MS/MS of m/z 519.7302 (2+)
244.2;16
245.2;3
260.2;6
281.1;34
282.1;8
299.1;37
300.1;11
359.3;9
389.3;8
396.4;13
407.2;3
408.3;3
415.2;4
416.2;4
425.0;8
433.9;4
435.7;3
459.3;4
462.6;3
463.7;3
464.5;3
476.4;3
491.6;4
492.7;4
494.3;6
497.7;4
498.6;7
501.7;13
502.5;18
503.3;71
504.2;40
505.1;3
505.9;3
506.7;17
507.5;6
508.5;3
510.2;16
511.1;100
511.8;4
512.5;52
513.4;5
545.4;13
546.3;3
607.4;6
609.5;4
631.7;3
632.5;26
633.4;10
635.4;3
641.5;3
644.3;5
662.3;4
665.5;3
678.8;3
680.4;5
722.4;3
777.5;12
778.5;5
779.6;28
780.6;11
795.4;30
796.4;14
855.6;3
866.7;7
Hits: {"DGSFSWDPK": "near certain"}
Chemical formula: C47H63N11O16
Monoisotopic mass: 1037.4454 Da
Share of listed intensity explained: 40%
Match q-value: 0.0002
Observed mass: 1037.446 Da
Residues whose order the peaks leave open: D1-S3, P8-K9
Peak labels: precursor-H2O 2+ = 511.1, b7 = 795.4, y6 = 779.6, y5 = 632.5, y2 = 244.2, b7 isotope = 796.4, y4 = 545.4, b7-H2O = 777.5, y6 isotope = 780.6, y5 isotope = 633.4, y3 = 359.3, b4-H2O = 389.3, b5 = 494.3, b3 = 260.2, b7-H2O isotope = 778.5, b6 = 680.4, b6-H2O = 662.3, b4 = 407.2, y4 isotope = 546.3

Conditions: The sample was sourced from Selaginella moellendorffii. The sample: run type: fraction series; material: green tissue; extract: native protein extract, size exclusion chromatography; fraction: SEC fraction 05. The proteins underwent trypsin digestion. Instrument | Orbitrap Fusion Lumos. Low-resolution MS/MS; allow 0.5 m/z on fragment masses.